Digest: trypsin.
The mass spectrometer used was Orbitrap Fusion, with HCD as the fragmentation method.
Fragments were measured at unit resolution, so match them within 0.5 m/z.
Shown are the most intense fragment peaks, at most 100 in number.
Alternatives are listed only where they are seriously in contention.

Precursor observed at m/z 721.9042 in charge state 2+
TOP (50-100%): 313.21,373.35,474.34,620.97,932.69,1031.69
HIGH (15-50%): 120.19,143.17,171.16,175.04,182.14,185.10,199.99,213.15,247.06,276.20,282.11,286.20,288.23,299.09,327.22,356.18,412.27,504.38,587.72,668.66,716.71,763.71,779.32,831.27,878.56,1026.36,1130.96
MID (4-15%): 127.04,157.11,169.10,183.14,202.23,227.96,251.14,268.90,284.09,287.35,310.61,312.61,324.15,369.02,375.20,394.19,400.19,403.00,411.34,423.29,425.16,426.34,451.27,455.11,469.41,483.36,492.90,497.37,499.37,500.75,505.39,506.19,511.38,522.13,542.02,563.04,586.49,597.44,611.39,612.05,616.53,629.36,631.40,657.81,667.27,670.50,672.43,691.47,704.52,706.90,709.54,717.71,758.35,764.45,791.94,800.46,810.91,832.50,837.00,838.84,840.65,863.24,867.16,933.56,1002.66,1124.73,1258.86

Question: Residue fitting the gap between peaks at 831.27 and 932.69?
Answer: They sit 101.42 apart, and that matches threonine (T) (residue mass 101.05).

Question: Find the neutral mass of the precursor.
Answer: From (m/z − 1.00728) × 2 we get 1441.794 Da.

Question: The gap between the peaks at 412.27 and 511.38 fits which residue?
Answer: Here the gap is 99.11, a match for valine (V) with its residue mass of 99.07.

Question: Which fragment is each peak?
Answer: 175.04 = y1, 288.23 = y2, 474.34 = y3, 716.71 = y5, 831.27 = y6, 932.69 = y7, 1031.69 = y8, 1258.86 = y10, 185.10 = b2, 313.21 = b3, 412.27 = b4, 511.38 = b5, 394.19 = b4-H2O, 709.54 = b7-H2O, 483.36 = a5, 157.11 = a2 or y1-H2O, 717.71 = y5 isotope, 933.56 = y7 isotope

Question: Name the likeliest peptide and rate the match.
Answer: LAQVVTDEIWLR
Posterior probability: 99%
Runners-up: -

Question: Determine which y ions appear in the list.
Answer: y1, y2, y3, y5, y6, y7, y8 and y10.